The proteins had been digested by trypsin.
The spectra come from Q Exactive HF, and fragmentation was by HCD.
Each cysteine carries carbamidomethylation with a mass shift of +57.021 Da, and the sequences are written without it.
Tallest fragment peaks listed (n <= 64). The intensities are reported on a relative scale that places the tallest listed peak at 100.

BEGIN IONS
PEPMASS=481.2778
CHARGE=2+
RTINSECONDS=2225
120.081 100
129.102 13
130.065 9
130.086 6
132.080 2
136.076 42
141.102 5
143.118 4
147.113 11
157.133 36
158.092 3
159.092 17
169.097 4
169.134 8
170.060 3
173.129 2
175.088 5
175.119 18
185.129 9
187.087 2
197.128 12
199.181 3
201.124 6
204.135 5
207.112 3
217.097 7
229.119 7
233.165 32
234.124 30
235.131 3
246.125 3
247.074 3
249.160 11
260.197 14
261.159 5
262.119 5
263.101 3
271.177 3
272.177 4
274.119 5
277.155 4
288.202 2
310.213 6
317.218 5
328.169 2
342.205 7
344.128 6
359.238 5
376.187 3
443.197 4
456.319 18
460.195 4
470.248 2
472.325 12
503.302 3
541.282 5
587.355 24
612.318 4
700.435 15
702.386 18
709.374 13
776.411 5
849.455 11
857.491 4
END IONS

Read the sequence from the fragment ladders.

The neutral mass of the precursor (m/z 481.2778, 2+) is 960.541 Da.

The y series is read from the C-terminus and starts from water plus a proton (19.018):
y1 175.119: +156.101 = R
y2 288.202: +113.083 = L/I
y3 359.238: +71.036 = A
y4 472.325: +113.087 = L/I
y5 587.355: +115.030 = D
y6 700.435: +113.080 = L/I
Final y -> MH+: 261.11 = a mass that would fit F + N

Putting the steps together: (261.11 Da)LDLALR. This is not a full sequence. Leu and Ile weigh the same, so both are written L.

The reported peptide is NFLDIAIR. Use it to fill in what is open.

- NF: calculated 261.111, observed 261.11
Its calculated mass is 960.539 Da, and the precursor gives 960.541.

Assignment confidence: 99%
Fragment assignments: y1+ (175.119), y2+ (288.202), y3+ (359.238), y4+ (472.325), y5+ (587.355), y6+ (700.435), b2+ (262.119), y1-NH3+ (158.092), y2-NH3+ (271.177), y6-NH3++ (342.205), a2+ (234.124), int(FLD) (376.187), F immonium (120.081)
Apparently also in the isolation window: YLLDLLPAAASHR, 3+, precursor 480.61. Ions: b2+ (277.155), y4+ (470.248), y5+ (541.282), y6+ (612.318), y7+ (709.374)